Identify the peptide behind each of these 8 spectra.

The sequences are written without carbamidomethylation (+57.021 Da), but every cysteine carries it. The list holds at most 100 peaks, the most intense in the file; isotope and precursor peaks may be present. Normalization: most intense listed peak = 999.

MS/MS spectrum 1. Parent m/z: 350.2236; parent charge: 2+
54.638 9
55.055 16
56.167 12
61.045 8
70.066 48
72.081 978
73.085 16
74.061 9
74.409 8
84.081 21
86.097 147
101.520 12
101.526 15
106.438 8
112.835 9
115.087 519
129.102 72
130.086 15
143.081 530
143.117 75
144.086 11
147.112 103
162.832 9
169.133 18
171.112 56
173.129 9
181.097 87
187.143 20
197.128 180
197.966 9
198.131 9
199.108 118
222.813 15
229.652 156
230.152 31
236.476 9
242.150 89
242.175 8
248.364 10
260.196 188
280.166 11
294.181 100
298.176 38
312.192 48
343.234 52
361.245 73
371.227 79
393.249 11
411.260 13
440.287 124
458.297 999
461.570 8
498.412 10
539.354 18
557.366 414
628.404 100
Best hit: AAVPTIK - almost certain
Bonds covered: 6 of 6; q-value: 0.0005; Observed mass: 698.433 Da
Fragment matches: [(147.112, "y1 +K"), (260.196, "y2 +I"), (361.245, "y3 +T"), (458.297, "y4 +P"), (229.652, "y4²⁺"), (557.366, "y5 +V"), (628.404, "y6 +A"), (143.081, "b2 +AA"), (242.150, "b3 +V"), (129.102, "y1-H2O"), (130.086, "y1-NH3"), (343.234, "y3-H2O"), (440.287, "y4-H2O"), (539.354, "y5-H2O"), (115.087, "a2"), (143.117, "int. AV-CO"), (169.133, "int. VP-CO"), (171.112, "int. AV"), (181.097, "int. PT-H2O"), (197.128, "int. VP"), (199.108, "int. PT"), (280.166, "int. VPT-H2O"), (294.181, "int. PTI-H2O"), (298.176, "int. VPT"), (312.192, "int. PTI"), (411.260, "int. VPTI"), (70.066, "imm. P"), (72.081, "imm. V"), (74.061, "imm. T"), (84.081, "imm. K-NH3"), (86.097, "imm. L/I"), (73.085, "imm. V+i"), (144.086, "b2+i"), (198.131, "int. VP+i"), (230.152, "y4²⁺+i")]

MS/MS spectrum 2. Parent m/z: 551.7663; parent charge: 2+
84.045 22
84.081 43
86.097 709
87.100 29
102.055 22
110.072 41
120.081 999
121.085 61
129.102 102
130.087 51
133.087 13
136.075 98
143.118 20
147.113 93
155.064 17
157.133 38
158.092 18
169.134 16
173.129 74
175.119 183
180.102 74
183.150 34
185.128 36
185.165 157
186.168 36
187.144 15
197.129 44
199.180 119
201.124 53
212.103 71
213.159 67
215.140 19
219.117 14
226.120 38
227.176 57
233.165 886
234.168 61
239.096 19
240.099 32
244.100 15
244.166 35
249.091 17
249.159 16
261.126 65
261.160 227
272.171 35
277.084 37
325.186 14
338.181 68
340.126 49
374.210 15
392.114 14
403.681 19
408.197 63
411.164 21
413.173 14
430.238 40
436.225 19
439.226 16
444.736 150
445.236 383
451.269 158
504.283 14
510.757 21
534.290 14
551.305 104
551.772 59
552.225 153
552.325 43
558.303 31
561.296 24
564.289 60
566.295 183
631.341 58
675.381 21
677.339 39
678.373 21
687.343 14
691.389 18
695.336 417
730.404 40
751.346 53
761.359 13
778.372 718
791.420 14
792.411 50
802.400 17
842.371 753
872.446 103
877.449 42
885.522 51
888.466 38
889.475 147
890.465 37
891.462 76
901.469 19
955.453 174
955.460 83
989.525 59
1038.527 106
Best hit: FLM[Oxidation]EDLYR - almost certain
Bonds covered: 7 of 7; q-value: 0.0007; Observed mass: 1101.518 Da
Fragment matches: [(175.119, "y1 +R"), (338.181, "y2 +Y"), (451.269, "y3 +L"), (566.295, "y4 +D"), (695.336, "y5 +E"), (842.371, "y6 +M[Oxidation]"), (955.453, "y7 +L"), (261.160, "b2 +FL"), (408.197, "b3 +M[Oxidation]"), (158.092, "y1-NH3"), (778.372, "y6-CH4SO"), (413.173, "y6-NH3²⁺"), (891.462, "y7-CH4SO"), (233.165, "a2"), (249.091, "int. M[Oxidation]E-CO"), (261.126, "int. LM[Oxidation]"), (277.084, "int. M[Oxidation]E"), (392.114, "int. M[Oxidation]ED"), (84.045, "imm. E-H2O"), (86.097, "imm. L/I"), (102.055, "imm. E"), (120.081, "imm. F"), (136.075, "imm. Y"), (87.100, "imm. L/I+i"), (121.085, "imm. F+i"), (234.168, "a2+i")]

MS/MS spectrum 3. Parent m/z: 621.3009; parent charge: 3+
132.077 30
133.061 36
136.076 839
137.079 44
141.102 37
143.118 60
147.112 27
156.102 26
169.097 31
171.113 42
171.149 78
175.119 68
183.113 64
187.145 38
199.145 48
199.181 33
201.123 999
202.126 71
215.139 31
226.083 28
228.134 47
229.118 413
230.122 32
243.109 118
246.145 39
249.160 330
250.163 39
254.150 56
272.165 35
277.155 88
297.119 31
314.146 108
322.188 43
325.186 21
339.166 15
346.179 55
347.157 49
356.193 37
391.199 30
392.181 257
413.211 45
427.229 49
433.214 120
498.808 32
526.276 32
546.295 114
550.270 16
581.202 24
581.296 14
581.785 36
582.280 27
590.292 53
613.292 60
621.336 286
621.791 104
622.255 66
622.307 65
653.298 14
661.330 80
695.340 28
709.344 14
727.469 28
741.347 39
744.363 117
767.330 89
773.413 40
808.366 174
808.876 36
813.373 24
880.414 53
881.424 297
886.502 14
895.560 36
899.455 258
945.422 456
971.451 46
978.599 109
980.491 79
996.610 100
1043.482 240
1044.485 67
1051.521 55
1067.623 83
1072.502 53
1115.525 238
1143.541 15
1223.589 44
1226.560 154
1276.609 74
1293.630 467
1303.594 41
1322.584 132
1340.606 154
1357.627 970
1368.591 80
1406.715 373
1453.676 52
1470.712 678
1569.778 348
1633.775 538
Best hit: DLYINQAVHM[Oxidation]DISGNR - almost certain
Bonds covered: 11 of 15; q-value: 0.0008; Observed mass: 1860.881 Da
Fragment matches: [(175.119, "y1 +R"), (346.179, "y3 +GN"), (433.214, "y4 +S"), (546.295, "y5 +I"), (661.330, "y6 +D"), (808.366, "y7 +M[Oxidation]"), (945.422, "y8 +H"), (1115.525, "y10 +AV"), (1357.627, "y12 +NQ"), (1470.712, "y13 +I"), (1633.775, "y14 +Y"), (229.118, "b2 +DL"), (392.181, "b3 +Y"), (744.363, "y7-CH4SO"), (881.424, "y8-CH4SO"), (980.491, "y9-CH4SO"), (1051.521, "y10-CH4SO"), (1226.560, "y11-NH3"), (613.292, "y11-H2O²⁺"), (1293.630, "y12-CH4SO"), (1340.606, "y12-NH3"), (1406.715, "y13-CH4SO"), (1453.676, "y13-NH3"), (1569.778, "y14-CH4SO"), (899.455, "b8-H2O"), (201.123, "a2"), (143.118, "int. AV-CO"), (171.113, "int. AV"), (228.134, "int. IN"), (243.109, "int. NQ"), (249.160, "int. LY-CO"), (277.155, "int. LY"), (314.146, "int. NQA"), (356.193, "int. INQ"), (391.199, "int. YIN"), (427.229, "int. INQA"), (136.076, "imm. Y"), (137.079, "imm. Y+i"), (202.126, "a2+i"), (230.122, "b2+i"), (250.163, "int. LY-CO+i")]

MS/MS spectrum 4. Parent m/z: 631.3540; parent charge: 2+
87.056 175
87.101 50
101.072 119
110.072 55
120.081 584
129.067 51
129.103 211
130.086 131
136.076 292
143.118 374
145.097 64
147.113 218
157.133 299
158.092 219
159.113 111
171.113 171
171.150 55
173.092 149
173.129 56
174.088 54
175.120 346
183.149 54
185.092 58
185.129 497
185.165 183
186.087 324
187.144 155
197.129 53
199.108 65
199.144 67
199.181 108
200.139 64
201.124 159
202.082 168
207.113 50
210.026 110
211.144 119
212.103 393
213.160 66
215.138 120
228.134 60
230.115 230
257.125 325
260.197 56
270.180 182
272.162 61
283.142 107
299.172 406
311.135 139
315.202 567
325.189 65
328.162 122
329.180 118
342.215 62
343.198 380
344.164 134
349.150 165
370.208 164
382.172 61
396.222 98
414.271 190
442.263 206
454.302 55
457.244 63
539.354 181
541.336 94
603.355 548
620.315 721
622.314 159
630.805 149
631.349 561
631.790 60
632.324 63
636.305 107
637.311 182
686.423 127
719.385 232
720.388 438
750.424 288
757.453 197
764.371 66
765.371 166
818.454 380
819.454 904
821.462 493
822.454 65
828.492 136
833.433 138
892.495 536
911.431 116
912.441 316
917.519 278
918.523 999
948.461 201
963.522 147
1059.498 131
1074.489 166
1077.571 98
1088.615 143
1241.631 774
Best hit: LANAAAFPM[Oxidation]VLK - almost certain
Bonds covered: 8 of 11; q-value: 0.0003; Observed mass: 1260.693 Da
Fragment matches: [(147.113, "y1 +K"), (260.197, "y2 +L"), (603.355, "y5 +PM[Oxidation]V"), (750.424, "y6 +F"), (821.462, "y7 +A"), (892.495, "y8 +A"), (1077.571, "y10 +NA"), (185.129, "b2 +LA"), (299.172, "b3 +N"), (370.208, "b4 +A"), (129.103, "y1-H2O"), (130.086, "y1-NH3"), (539.354, "y5-CH4SO"), (686.423, "y6-CH4SO"), (828.492, "y8-CH4SO"), (157.133, "a2"), (342.215, "a4"), (631.349, "parent²⁺"), (257.125, "int. ANA"), (328.162, "int. ANAA"), (344.164, "int. PM[Oxidation]V"), (87.056, "imm. N"), (120.081, "imm. F")]

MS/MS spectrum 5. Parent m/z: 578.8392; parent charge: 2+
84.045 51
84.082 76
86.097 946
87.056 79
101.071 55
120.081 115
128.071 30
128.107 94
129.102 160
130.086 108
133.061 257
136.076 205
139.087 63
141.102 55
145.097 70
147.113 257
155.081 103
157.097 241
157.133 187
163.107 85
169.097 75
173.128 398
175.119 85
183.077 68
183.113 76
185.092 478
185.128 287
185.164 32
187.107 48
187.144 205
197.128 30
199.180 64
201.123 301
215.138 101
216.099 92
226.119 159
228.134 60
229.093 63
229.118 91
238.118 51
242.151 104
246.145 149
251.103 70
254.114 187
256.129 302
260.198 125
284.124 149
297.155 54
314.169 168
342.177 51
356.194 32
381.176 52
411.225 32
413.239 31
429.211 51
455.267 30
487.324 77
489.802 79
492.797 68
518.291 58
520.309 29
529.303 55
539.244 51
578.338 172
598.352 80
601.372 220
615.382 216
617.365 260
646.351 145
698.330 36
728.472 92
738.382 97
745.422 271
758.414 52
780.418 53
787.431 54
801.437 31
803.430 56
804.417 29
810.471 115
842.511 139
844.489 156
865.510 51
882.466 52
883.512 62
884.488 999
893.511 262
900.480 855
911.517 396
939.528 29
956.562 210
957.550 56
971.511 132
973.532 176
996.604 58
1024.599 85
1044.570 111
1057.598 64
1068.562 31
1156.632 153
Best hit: VTNNIQNLIK - almost certain
Bonds covered: 8 of 9; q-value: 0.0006; Observed mass: 1155.664 Da
Fragment matches: [(147.113, "y1 +K"), (260.198, "y2 +I"), (487.324, "y4 +NL"), (615.382, "y5 +Q"), (728.472, "y6 +I"), (842.511, "y7 +N"), (956.562, "y8 +N"), (1057.598, "y9 +T"), (529.303, "y9²⁺"), (201.123, "b2 +VT"), (429.211, "b4 +NN"), (129.102, "y1-H2O"), (130.086, "y1-NH3"), (598.352, "y5-NH3"), (413.239, "y7-NH3²⁺"), (939.528, "y8-NH3"), (183.113, "b2-H2O"), (297.155, "b3-H2O"), (173.128, "a2"), (342.177, "int. NNI"), (356.194, "int. NIQ"), (84.045, "imm. Q-NH3"), (84.082, "imm. K-NH3"), (86.097, "imm. L/I"), (87.056, "imm. N"), (101.071, "imm. Q")]

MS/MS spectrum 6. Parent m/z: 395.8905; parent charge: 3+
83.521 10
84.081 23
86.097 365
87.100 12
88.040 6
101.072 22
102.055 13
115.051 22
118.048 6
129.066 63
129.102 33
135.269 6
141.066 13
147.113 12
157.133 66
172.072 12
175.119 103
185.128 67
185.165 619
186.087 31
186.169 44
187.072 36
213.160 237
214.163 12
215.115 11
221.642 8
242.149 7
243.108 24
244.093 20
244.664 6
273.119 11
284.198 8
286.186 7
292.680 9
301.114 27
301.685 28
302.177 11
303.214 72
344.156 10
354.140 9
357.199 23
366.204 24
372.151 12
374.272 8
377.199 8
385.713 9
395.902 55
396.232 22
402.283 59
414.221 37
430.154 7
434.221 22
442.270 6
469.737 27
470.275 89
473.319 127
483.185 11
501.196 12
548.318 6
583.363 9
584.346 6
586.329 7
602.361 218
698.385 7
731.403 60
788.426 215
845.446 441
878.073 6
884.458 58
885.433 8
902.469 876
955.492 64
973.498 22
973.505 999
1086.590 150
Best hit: VLAGGGEEAVKR - almost certain
Bonds covered: 11 of 11; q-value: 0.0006; Observed mass: 1184.650 Da
Fragment matches: [(175.119, "y1 +R"), (303.214, "y2 +K"), (402.283, "y3 +V"), (473.319, "y4 +A"), (602.361, "y5 +E"), (301.685, "y5²⁺"), (731.403, "y6 +E"), (366.204, "y6²⁺"), (788.426, "y7 +G"), (845.446, "y8 +G"), (902.469, "y9 +G"), (973.505, "y10 +A"), (1086.590, "y11 +L"), (213.160, "b2 +VL"), (284.198, "b3 +A"), (286.186, "y2-NH3"), (584.346, "y5-H2O"), (292.680, "y5-H2O²⁺"), (357.199, "y6-H2O²⁺"), (385.713, "y7-H2O²⁺"), (414.221, "y8-H2O²⁺"), (884.458, "y9-H2O"), (955.492, "y10-H2O"), (185.165, "a2"), (101.072, "int. AG-CO"), (115.051, "int. GG"), (129.066, "int. AG"), (157.133, "int. LA-CO"), (172.072, "int. GGG"), (185.128, "int. LA"), (186.087, "int. AGG"), (187.072, "int. GE"), (242.149, "int. LAG"), (243.108, "int. AGGG"), (244.093, "int. GGE"), (301.114, "int. GGGE"), (84.081, "imm. K-NH3"), (86.097, "imm. L/I"), (102.055, "imm. E"), (87.100, "imm. L/I+i"), (186.169, "a2+i"), (214.163, "b2+i")]

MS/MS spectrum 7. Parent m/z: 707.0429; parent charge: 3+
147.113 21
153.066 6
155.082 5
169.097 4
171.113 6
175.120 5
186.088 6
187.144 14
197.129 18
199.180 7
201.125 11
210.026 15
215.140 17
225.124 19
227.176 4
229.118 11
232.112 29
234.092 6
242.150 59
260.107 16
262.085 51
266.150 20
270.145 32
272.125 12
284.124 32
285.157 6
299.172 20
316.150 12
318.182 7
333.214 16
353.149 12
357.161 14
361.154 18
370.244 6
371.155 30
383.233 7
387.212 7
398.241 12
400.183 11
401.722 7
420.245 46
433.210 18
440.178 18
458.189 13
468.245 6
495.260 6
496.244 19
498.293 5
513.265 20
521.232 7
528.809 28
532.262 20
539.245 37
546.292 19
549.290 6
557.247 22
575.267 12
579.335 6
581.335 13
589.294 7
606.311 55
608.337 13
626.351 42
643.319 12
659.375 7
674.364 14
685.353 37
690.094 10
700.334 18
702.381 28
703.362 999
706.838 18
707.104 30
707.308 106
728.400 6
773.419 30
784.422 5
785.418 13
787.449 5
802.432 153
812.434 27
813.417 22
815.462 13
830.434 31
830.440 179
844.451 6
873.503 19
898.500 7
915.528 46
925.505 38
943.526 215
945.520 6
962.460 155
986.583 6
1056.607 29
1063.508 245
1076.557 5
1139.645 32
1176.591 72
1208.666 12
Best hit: LQGVDLFGIITCVPGESSVK - almost certain
Bonds covered: 17 of 19; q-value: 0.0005; Observed mass: 2118.107 Da
Fragment matches: [(147.113, "y1 +K"), (333.214, "y3 +SV"), (420.245, "y4 +S"), (549.290, "y5 +E"), (606.311, "y6 +G"), (703.362, "y7 +P"), (802.432, "y8 +V"), (401.722, "y8²⁺"), (962.460, "y9 +C"), (1063.508, "y10 +T"), (532.262, "y10²⁺"), (1176.591, "y11 +I"), (242.150, "b2 +LQ"), (299.172, "b3 +G"), (398.241, "b4 +V"), (513.265, "b5 +D"), (626.351, "b6 +L"), (773.419, "b7 +F"), (830.440, "b8 +G"), (943.526, "b9 +I"), (1056.607, "b10 +I"), (685.353, "y7-H2O"), (784.422, "y8-H2O"), (225.124, "b2-NH3"), (495.260, "b5-H2O"), (496.244, "b5-NH3"), (608.337, "b6-H2O"), (812.434, "b8-H2O"), (813.417, "b8-NH3"), (925.505, "b9-H2O"), (1139.645, "b11-H2O"), (370.244, "a4"), (915.528, "a9"), (155.082, "int. PG"), (171.113, "int. GI"), (186.088, "int. QG"), (187.144, "int. IT-CO"), (197.129, "int. VP"), (199.180, "int. II-CO"), (201.125, "int. DL-CO"), (215.140, "int. IT"), (227.176, "int. II"), (229.118, "int. DL"), (232.112, "int. CV-CO"), (234.092, "int. TC-CO"), (260.107, "int. CV"), (262.085, "int. TC"), (272.125, "int. GVD"), (284.124, "int. PGE"), (285.157, "int. QGV"), (318.182, "int. LFG"), (357.161, "int. CVP"), (361.154, "int. TCV"), (371.155, "int. PGES"), (400.183, "int. QGVD"), (433.210, "int. DLFG"), (458.189, "int. PGESS")]

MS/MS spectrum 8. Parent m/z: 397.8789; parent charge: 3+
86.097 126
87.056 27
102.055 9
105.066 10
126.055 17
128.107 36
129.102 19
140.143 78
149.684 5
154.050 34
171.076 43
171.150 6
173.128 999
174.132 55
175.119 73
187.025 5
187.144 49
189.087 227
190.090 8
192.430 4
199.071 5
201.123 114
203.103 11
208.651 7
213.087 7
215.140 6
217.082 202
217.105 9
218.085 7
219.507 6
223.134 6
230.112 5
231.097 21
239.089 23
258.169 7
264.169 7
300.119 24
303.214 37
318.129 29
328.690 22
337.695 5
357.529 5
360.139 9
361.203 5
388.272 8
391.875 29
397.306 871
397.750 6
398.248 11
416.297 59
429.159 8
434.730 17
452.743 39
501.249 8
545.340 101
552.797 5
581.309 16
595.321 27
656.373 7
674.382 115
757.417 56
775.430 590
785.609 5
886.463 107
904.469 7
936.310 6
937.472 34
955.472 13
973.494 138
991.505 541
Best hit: SISETEELKR - almost certain
Bonds covered: 9 of 9; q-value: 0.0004; Observed mass: 1190.615 Da
Fragment matches: [(175.119, "y1 +R"), (303.214, "y2 +K"), (416.297, "y3 +L"), (208.651, "y3²⁺"), (545.340, "y4 +E"), (674.382, "y5 +E"), (337.695, "y5²⁺"), (775.430, "y6 +T"), (904.469, "y7 +E"), (452.743, "y7²⁺"), (991.505, "y8 +S"), (552.797, "y9²⁺ +I"), (201.123, "b2 +SI"), (264.169, "y4-H2O²⁺"), (656.373, "y5-H2O"), (328.690, "y5-H2O²⁺"), (757.417, "y6-H2O"), (886.463, "y7-H2O"), (973.494, "y8-H2O"), (173.128, "a2"), (391.875, "parent-H2O³⁺"), (189.087, "int. SE-CO"), (199.071, "int. SE-H2O"), (203.103, "int. ET-CO"), (213.087, "int. ET-H2O"), (217.082, "int. SE"), (231.097, "int. ET"), (300.119, "int. SET-H2O"), (318.129, "int. SET"), (360.139, "int. ETE"), (86.097, "imm. L/I"), (102.055, "imm. E"), (174.132, "a2+i"), (190.090, "int. SE-CO+i"), (218.085, "int. SE+i")]

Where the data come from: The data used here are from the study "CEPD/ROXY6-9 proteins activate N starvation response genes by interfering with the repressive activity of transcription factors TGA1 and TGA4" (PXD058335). Source species: Arabidopsis thaliana. Digestion of the proteins employed trypsin. Acquired on Q Exactive HF. Fragments with a clear isotope pattern were recalculated as singly charged ions.